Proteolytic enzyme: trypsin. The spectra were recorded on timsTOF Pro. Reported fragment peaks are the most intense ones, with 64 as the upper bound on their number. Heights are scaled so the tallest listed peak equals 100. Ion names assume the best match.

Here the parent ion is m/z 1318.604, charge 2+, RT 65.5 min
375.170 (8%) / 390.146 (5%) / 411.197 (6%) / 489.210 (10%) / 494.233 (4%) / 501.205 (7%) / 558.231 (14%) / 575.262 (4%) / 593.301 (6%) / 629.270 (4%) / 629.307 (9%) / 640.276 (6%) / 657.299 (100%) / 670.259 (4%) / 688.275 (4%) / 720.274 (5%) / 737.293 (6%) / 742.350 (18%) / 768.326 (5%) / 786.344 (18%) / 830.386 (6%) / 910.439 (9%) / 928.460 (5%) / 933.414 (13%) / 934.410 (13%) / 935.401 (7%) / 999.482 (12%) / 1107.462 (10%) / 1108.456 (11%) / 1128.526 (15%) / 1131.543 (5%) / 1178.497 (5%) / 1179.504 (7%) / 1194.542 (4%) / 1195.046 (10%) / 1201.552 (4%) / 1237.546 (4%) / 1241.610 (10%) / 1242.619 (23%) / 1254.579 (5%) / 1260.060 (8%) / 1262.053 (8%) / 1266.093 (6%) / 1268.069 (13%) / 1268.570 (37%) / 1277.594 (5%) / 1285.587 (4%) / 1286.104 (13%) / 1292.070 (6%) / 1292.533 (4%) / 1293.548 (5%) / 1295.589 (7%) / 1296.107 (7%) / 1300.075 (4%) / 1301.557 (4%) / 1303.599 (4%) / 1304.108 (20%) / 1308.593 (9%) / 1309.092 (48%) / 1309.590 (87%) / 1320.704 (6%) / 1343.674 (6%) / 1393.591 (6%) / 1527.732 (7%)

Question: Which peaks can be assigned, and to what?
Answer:
411.197,internal-PANQ
501.205,b4
558.231,internal-YHEQ
629.270,b5
742.350,b6
910.439,b8-H2O
999.482,b9
1128.526,b10
1194.542,b21 2+
1195.046,b21 2+ 13C
1201.552,y21 2+
1241.610,b11
1260.060,b22 2+
1309.590,precursor-H2O 2+
1527.732,b14

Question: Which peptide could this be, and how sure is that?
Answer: AYHEQLSVAEITNAC(+71.04)FEPANQMV, confident

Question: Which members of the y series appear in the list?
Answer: y21.

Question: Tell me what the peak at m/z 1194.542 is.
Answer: At m/z 1194.542: b21 2+, corresponding to the first 21 residues (AYHEQLSVAEITNACFEPANQ), charge 2+.

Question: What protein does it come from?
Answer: Tubulin alpha-1A chain (TUBA1A, Q71U36), residues 281 to 303 (shared; other genes: 4).